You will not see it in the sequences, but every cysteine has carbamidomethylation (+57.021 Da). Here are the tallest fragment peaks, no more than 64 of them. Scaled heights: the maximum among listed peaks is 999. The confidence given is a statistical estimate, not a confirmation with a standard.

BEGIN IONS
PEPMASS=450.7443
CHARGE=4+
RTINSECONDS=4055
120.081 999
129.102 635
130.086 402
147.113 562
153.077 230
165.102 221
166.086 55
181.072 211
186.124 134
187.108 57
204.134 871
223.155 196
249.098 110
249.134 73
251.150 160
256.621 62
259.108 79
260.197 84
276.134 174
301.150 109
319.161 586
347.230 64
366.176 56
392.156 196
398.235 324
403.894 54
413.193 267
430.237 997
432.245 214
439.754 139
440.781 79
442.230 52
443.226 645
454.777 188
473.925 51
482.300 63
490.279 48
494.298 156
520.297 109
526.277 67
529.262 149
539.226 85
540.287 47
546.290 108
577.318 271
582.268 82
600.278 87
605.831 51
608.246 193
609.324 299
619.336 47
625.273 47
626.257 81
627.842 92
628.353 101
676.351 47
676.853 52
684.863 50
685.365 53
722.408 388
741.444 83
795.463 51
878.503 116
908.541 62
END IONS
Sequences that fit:
1. FQHILRIMNTNIDGK (prob. 0.99)
PTMs: none | Chemical formula: C79H130N24O22S | Theoretical neutral mass: 1798.9512 Da | Matched intensity: 62% | Backbone bonds with an ion: 12 of 14 | Species: Trichoplusia ni | Observed mass: 1798.948 Da
Peak assignments:
* 147.113 = y1+ +K
* 204.134 = y2+ +G
* 319.161 = y3+ +D
* 432.245 = y4+ +I
* 546.290 = y5+ +N
* 276.134 = b2+ +FQ
* 413.193 = b3+ +H
* 526.277 = b4+ +I
* 795.463 = b6+ +LR
* 398.235 = b6++
* 908.541 = b7+ +I
* 454.777 = b7++
* 520.297 = b8++ +M
* 577.318 = b9++ +N
* 627.842 = b10++ +T
* 684.863 = b11++ +N
* 129.102 = y1-H2O+
* 130.086 = y1-NH3+
* 186.124 = y2-H2O+
* 187.108 = y2-NH3+
* 301.150 = y3-H2O+
* 529.262 = y5-NH3+
* 259.108 = b2-NH3+
* 676.351 = b11-NH3++
* 223.155 = int HI-CO
* 251.150 = int HI
* 443.226 = int NTNI
* 120.081 = imm F
* 676.853 = b11-NH3++ M+1
* 685.365 = b11++ M+1

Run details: The specimen is from Trichoplusia ni. Experimental condition: strain: High Five cells; material: purified recombinant human UBR4/KCMF1/CALM1 complex with copurified insect proteins; extract: HisTrap affinity and size-exclusion purification. Enzymatic digestion was performed using trypsin. Data were collected with HCD fragmentation on Orbitrap Exploris 480.